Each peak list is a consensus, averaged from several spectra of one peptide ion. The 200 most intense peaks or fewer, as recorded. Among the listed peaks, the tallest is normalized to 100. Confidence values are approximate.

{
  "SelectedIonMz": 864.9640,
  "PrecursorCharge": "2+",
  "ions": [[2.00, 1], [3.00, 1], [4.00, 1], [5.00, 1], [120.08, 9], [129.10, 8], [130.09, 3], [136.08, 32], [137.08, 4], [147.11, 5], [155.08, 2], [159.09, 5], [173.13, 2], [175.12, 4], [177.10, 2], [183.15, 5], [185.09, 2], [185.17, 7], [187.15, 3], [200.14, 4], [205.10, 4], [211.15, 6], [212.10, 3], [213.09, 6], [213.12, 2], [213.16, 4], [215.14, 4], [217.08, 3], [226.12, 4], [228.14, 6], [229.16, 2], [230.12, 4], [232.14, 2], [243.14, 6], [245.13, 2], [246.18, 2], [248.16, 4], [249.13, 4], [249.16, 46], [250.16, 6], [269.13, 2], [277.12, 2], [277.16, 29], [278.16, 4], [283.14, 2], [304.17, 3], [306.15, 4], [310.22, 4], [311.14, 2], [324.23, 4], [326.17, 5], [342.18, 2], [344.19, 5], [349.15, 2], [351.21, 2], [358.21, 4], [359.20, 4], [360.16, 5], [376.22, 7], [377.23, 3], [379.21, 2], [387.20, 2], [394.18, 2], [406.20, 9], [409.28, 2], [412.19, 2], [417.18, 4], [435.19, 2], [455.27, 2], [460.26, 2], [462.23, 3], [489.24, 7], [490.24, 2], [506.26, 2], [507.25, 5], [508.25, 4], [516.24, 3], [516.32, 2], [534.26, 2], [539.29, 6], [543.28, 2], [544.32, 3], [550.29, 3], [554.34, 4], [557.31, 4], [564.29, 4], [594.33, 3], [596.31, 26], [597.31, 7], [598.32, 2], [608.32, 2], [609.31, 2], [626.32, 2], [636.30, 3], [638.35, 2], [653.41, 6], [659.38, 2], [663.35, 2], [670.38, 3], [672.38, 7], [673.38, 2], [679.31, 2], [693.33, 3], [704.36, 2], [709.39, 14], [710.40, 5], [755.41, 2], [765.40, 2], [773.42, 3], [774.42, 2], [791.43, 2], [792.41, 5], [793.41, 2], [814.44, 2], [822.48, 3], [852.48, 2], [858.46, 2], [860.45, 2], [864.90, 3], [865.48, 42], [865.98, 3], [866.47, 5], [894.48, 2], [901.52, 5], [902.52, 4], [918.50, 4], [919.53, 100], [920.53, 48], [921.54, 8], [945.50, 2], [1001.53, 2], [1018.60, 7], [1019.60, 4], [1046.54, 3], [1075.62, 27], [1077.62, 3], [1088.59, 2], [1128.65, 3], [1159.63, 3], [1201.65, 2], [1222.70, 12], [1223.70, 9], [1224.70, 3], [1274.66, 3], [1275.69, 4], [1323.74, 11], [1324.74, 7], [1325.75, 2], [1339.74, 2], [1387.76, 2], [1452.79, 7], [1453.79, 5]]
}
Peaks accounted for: 147.11 -> y1, 248.16 -> y2, 376.22 -> y3, 539.29 -> y4, 596.31 -> y5, 709.39 -> y6, 822.48 -> y7, 919.53 -> y8, 1018.60 -> y9, 1075.62 -> y10, 1222.70 -> y11, 1323.74 -> y12, 1452.79 -> y13, 277.16 -> b2, 406.20 -> b3, 507.25 -> b4, 129.10 -> y1-H2O, 130.09 -> y1-NH3, 358.21 -> y3-H2O, 359.20 -> y3-NH3, 901.52 -> y8-H2O, 489.24 -> b4-H2O, 636.30 -> b5-H2O, 693.33 -> b6-H2O, 249.16 -> a2, 177.10 -> internal FG-CO, 183.15 -> internal PL-CO, 205.10 -> internal FG, 211.15 -> internal PL, 212.10 -> internal QT-H2O, 215.14 -> internal LE-CO, 230.12 -> internal QT, 243.14 -> internal LE, 249.13 -> internal TF, 304.17 -> internal FGV, 306.15 -> internal TFG, 310.22 -> internal VPL, 324.23 -> internal PLI, 326.17 -> internal LET-H2O, 344.19 -> internal LET, 349.15 -> internal GYQ, 435.19 -> internal ETFG, 462.23 -> internal IGYQ, 544.32 -> internal PLIGY, 672.38 -> internal PLIGYQ, 120.08 -> imm(F), 136.08 -> imm(Y), 137.08 -> imm(Y) isotope, 250.16 -> a2 isotope, 278.16 -> b2 isotope, 377.23 -> y3 isotope, 490.24 -> b4-H2O isotope, 508.25 -> b4 isotope, 597.31 -> y5 isotope, 598.32 -> y5 2nd isotope, 673.38 -> internal PLIGYQ isotope, 710.40 -> y6 isotope, 902.52 -> y8-H2O isotope, 920.53 -> y8 isotope, 921.54 -> y8 2nd isotope, 1019.60 -> y9 isotope, 1223.70 -> y11 isotope, 1224.70 -> y11 2nd isotope, 1324.74 -> y12 isotope, 1325.75 -> y12 2nd isotope, 1453.79 -> y13 isotope
Interpretation: YLETFGVPLIGYQTK
Match confidence: 99%
Mods: none | Matched intensity: 69% | Cleavages seen: 13 of 14 | Residues the ladder does not order: Y1-L2

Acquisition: Derived from Escherichia coli. Fragmentation was carried out by HCD.